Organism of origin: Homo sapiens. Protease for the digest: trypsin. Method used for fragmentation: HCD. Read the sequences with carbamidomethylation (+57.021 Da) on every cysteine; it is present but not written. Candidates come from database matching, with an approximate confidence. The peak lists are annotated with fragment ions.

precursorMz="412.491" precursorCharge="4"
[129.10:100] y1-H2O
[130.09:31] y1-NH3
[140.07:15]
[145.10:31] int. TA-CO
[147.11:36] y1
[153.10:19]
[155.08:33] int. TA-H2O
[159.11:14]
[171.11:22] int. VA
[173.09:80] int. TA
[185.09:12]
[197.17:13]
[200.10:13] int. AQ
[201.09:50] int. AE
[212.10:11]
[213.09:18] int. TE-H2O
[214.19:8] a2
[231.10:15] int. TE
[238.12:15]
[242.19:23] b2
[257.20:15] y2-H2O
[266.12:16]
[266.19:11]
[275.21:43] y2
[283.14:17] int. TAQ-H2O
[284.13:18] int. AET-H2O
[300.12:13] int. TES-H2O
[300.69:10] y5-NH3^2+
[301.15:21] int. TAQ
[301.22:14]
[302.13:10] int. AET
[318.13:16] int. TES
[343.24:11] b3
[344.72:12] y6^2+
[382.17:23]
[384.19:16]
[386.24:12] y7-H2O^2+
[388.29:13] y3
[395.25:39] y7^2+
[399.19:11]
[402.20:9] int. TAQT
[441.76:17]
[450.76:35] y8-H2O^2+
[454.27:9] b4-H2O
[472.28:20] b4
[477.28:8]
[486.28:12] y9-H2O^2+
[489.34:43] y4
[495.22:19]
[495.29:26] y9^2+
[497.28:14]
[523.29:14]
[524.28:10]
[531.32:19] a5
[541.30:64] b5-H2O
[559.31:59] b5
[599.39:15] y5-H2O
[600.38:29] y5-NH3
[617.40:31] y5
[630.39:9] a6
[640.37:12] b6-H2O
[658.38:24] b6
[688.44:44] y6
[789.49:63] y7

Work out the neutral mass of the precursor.
1645.935 Da, i.e. (m/z − 1.00728) × 4.

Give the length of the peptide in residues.
Peptide length = 15 residues.

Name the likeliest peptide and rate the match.
KITESVAETAQTIKK (prob. 99%)

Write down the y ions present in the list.
y1, y2, y3, y4, y5, y6, y7 and y9.